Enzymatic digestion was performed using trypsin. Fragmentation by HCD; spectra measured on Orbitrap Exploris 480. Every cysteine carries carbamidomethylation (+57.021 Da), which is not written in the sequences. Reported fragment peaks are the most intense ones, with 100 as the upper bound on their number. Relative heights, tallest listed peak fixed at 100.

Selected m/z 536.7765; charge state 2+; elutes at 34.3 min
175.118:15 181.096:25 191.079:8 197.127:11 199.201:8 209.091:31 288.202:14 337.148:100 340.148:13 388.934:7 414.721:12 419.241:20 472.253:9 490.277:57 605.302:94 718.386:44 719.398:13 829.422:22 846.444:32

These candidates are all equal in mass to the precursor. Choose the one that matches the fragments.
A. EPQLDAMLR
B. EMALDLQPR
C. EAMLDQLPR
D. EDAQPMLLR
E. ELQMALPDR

A = EPQLDAMLR. Count of matched b and y ions: 8 for A, 2 for B, 2 for C, 3 for D and 2 for E.

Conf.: confident
Interpreted peaks: 175.118 -> y(1)+, 209.091 -> b(2)-H2O+, 288.202 -> y(2)+, 337.148 -> b(3)-H2O+, 414.721 -> y(7)-H2O++, 419.241 -> y(3)+, 472.253 -> y(8)++, 490.277 -> y(4)+, 605.302 -> y(5)+, 718.386 -> y(6)+, 829.422 -> y(7)-NH3+, 846.444 -> y(7)+